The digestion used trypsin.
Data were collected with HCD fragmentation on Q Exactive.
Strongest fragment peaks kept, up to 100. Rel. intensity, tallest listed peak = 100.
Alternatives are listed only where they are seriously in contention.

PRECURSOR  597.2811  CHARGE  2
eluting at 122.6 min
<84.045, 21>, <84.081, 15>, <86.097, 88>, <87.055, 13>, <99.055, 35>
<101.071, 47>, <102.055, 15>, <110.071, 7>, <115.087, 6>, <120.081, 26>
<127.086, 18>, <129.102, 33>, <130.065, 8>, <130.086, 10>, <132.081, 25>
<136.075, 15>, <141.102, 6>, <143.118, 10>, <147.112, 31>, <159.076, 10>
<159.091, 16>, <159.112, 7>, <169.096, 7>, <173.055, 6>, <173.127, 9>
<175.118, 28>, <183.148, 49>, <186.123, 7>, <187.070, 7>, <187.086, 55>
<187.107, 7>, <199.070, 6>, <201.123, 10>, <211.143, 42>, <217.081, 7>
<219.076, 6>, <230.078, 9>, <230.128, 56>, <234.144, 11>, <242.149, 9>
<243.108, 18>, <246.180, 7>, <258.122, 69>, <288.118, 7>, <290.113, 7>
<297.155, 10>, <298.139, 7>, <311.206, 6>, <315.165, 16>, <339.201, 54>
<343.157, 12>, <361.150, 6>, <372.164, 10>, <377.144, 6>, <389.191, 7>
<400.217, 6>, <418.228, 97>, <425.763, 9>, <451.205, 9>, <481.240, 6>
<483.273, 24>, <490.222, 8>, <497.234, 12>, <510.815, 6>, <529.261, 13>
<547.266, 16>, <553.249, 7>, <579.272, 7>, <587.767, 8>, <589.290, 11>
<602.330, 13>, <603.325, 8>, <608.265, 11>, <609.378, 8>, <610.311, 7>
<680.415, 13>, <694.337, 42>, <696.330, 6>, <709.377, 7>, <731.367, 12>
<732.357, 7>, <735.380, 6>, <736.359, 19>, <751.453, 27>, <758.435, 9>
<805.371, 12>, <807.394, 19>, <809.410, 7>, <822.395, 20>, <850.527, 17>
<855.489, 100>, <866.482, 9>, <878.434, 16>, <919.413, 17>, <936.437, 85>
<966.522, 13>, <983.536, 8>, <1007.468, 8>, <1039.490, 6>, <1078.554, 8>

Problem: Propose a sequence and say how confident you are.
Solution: AWNQFEPSSK, high

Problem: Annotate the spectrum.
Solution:
y4 418.228
y8 936.437
b2 258.122
a2 230.128
imm. Q 101.071
y6 694.337
y1-18 129.102
y1 147.112
imm. F 120.081
imm. E-18 84.045
y7 822.395
y8-17 919.413
y5 547.266
imm. W 159.091
imm. K-17 84.081
imm. E 102.055
imm. N 87.055
y5-18 529.261
y7-17 805.371
y2 234.144
b3 372.164
y1-17 130.086
y9-17^2+ 553.249
y4-18 400.217

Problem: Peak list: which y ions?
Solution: y1, y2, y4, y5, y6, y7 and y8.

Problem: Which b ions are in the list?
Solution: b2 and b3.